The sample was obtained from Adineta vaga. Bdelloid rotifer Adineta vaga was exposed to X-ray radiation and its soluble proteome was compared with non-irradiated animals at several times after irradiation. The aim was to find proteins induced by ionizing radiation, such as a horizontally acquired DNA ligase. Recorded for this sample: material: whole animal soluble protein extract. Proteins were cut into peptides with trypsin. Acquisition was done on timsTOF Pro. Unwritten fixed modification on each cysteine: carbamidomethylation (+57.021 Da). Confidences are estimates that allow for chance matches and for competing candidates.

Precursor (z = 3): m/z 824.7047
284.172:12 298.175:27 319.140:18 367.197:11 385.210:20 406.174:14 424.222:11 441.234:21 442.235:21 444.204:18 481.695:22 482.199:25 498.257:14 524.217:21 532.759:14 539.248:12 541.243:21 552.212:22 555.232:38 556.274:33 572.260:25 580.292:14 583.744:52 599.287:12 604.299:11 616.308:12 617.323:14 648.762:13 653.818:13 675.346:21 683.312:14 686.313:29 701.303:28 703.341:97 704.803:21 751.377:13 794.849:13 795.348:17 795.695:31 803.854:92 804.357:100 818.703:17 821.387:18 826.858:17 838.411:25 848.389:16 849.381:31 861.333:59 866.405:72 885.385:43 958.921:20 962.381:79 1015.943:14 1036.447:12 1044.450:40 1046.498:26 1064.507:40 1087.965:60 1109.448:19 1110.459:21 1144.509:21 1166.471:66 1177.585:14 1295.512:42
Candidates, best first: {"SPLSGNFYPTLEGFTCEQCHK": "leaning", "PSLSGNFYPTLEGFTCEQCHK": "doubtful"}
Measured neutral mass: 2471.092 Da
Peak identities (top candidate):
ion	m/z
y13++ isotope	804.357
b7	703.341
y13++	803.854
y7	962.381
b8	866.405
y9	1166.471
y18++	1087.965
y6	861.333
y9++	583.744
y14++	885.385
y10	1295.512
b10	1064.507
y17++	1044.450
y8++	555.232
b6	556.274
y20+++	795.695
b8-NH3	849.381
b7-NH3	686.313
y5	701.303
b3	298.175
b10-H2O	1046.498
y7++ isotope	482.199
a8	838.411
y4	572.260
y7++	481.695
y19++	1144.509
b5	442.235
y11++	704.803
y8 isotope	1110.459
int PTLE	441.234
a7	675.346
b4	385.210
y15++	958.921
y8	1109.448
int GNF	319.140
y3	444.204
y13-NH3++	795.348
precursor-H2O+++	818.703
b8-H2O	848.389
int SGNF	406.174
b11	1177.585
y16++	1015.943
int PTLEG	498.257
y13-H2O++	794.849
int PLSGNF	616.308
b6-NH3	539.248
y2	284.172
b5-H2O	424.222
b4-H2O	367.197